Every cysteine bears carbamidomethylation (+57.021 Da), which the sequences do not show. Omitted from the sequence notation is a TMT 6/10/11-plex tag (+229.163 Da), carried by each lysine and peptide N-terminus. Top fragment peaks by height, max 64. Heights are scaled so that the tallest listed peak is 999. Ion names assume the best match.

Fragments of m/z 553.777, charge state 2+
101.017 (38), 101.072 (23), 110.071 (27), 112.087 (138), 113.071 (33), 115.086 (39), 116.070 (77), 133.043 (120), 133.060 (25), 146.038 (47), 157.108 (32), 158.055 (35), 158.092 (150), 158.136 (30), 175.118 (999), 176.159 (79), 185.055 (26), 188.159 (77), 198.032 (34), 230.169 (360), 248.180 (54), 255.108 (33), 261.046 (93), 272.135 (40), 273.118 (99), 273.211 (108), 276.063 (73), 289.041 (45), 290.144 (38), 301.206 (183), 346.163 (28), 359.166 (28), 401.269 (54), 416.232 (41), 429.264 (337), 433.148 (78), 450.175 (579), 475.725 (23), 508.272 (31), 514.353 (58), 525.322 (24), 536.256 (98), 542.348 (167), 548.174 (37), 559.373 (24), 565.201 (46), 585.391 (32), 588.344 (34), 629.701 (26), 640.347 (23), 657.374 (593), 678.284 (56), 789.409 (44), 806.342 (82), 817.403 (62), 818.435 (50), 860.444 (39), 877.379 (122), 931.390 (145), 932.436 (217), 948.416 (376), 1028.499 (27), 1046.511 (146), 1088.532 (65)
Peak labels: y1 +R at 175.118; y2 +D at 290.144; y3 +C at 450.175; y4 +D at 565.201; y5 +L at 678.284; y6 +Q at 806.342; b1 +A at 301.206; b2 +Q at 429.264; b3 +L at 542.348; b4 +D at 657.374; b5 +C at 817.403; b6 +D at 932.436; y1-18 at 157.108; y1-17 at 158.092; y2-18 at 272.135; y2-17 at 273.118; y3-17 at 433.148; y4-17 at 548.174; b3-17 at 525.322; b4-17 at 640.347; a1 at 273.211; a2 at 401.269; a3 at 514.353; a5 at 789.409; int DC at 276.063; imm(Q) at 101.072; imm(R-17) at 112.087; imm(C(cam)) at 133.043; cleaved tag at 230.169
Best hit: AQLDCDR
Posterior probability: 0.99
Close rivals: nothing close
Mods: only the fixed ones | Molecular formula: C41[13C]4H76N13[15N]O16S | Explained intensity: 69% | From protein: Uncharacterized protein (NEMVEDRAFT_v1g63023, A7RM94) | Position in protein: 126-132 | Taxon: Nematostella vectensis | Measured neutral mass: 1105.539 Da | Order taken from the database: none

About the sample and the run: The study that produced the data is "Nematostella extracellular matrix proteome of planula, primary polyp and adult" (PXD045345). Derived from Nematostella vectensis. Mesoglea decellularized with N-lauryl-sarcosinate and water washes; proteins solubilized in 1 M DTT at 90 °C, TCA precipitated, SP3 trypsin digestion, TMT10plex labelling pooled as TMT9plex, offline high pH RP fractionation, LC-MS/MS on Q Exactive. The sample: material: decellularized mesoglea (extracellular matrix). Digestion was done with trypsin. What were the spectra measured on? Q Exactive.